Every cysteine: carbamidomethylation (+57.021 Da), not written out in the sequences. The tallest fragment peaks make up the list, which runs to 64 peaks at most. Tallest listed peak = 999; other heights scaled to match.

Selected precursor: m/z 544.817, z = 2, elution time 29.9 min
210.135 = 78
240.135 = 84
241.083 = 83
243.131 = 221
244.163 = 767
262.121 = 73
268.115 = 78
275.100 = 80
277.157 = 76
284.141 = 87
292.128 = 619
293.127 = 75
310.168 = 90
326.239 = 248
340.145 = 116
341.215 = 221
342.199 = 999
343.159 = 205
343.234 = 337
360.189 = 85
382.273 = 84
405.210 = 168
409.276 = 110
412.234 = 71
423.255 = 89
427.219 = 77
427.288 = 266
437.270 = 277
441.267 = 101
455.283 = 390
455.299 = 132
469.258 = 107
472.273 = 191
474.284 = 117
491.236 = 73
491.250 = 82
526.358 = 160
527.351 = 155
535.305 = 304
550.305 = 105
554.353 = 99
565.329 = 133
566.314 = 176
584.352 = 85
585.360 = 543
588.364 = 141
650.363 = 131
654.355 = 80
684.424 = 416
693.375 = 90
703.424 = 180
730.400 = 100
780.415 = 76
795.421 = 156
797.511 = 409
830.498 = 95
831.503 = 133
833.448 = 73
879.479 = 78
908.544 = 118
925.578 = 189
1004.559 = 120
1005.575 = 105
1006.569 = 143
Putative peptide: YQLVLEVPK
Chance of being right: 99%
Formula: C52H85N11O14
Theoretical neutral mass: 1087.6277 Da
Explained intensity: 48%
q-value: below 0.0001
Precursor neutral mass: 1087.619 Da
Fragment annotation: y2 at 244.163 | b2-17 at 275.100 | b2 at 292.128 | int. QLV at 341.215 | int. VLE at 342.199 | y3 at 343.234 | b3 at 405.210 | int. VLEV at 441.267 | int. LVLE at 455.283 | y4 at 472.273 | y5 at 585.360 | y6 at 684.424 | y7 at 797.511 | y8-17 at 908.544 | y8 at 925.578

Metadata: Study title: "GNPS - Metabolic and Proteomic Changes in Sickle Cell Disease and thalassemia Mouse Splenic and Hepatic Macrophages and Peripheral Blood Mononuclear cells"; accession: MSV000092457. The analysed material came from Mus musculus. The study asks how macrophage metabolism and proteome are reprogrammed in two mouse models of beta-globin disorders: Berkeley sickle cell mice (Berk-ss) and beta-thalassemia mice (Hbbth3/+). Both are compared with background C57BL6/J mice. Spleen macrophages, liver macrophages and peripheral blood mononuclear cells were profiled by metabolomics and proteomics. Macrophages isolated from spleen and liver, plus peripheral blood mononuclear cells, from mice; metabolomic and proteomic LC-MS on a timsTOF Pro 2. Recorded for this sample: material: spleen macrophages; health: beta-thalassemia; genotype: Hbbth3/+ (heterozygous beta1/beta2 globin deletion). The protease used was trypsin. Mass spectrometer used: timsTOF Pro 2.